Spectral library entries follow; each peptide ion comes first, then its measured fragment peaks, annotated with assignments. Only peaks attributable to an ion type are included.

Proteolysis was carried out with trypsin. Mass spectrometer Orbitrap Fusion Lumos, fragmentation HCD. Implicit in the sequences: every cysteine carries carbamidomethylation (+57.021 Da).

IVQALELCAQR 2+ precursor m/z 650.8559
172.107;9 (int(QA-CO))
175.118;15 (y1)
185.164;68 (a2)
200.102;17 (int(QA))
213.159;39 (b2)
228.133;17 (int(VQ))
243.133;8 (int(LE))
299.170;11 (int(VQA))
303.176;9 (y2)
313.186;12 (int(QAL))
341.217;43 (b3)
374.213;25 (y3)
412.254;34 (b4)
442.228;7 (int(QALE))
525.337;8 (b5)
534.243;59 (y4)
535.772;85 (y9-H2O^2+)
544.778;9 (y9^2+)
647.326;74 (y5)
654.383;6 (b6)
758.357;5 (y6-H2O)
776.368;100 (y6)
889.452;85 (y7)
960.488;100 (y8)
1070.536;6 (y9-H2O)
1071.522;20 (y9-NH3)
1088.546;45 (y9)
Confidence: 99%

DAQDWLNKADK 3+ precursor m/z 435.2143
129.102;29 (y1-H2O)
147.112;33 (y1)
159.076;100 (a2)
159.091;28 (imm(W))
187.071;26 (b2)
244.092;10 (int(QD))
262.139;13 (y2)
274.118;16 (int(DW-CO))
302.113;14 (int(DW))
315.129;11 (b3)
315.165;11 (y3-H2O)
333.176;19 (y3)
437.741;17 (y7^2+)
461.270;11 (y4)
495.252;15 (y8^2+)
550.280;26 (y9-H2O^2+)
550.772;67 (y9-NH3^2+)
575.312;34 (y5)
688.397;33 (y6)
874.470;10 (y7)
Confidence: 99%

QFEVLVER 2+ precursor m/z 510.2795
102.055;13 (imm(E))
120.080;9 (imm(F))
175.118;18 (y1)
248.139;13 (a2)
258.122;16 (b2-H2O)
259.106;16 (b2-NH3)
304.160;15 (y2)
387.164;8 (b3-H2O)
388.149;20 (b3-NH3)
403.228;33 (y3)
487.214;9 (b4-NH3)
501.272;100 (p-H2O^2+)
516.311;57 (y4)
599.322;8 (b5-H2O)
615.381;30 (y5)
744.422;52 (y6)
Confidence: 99%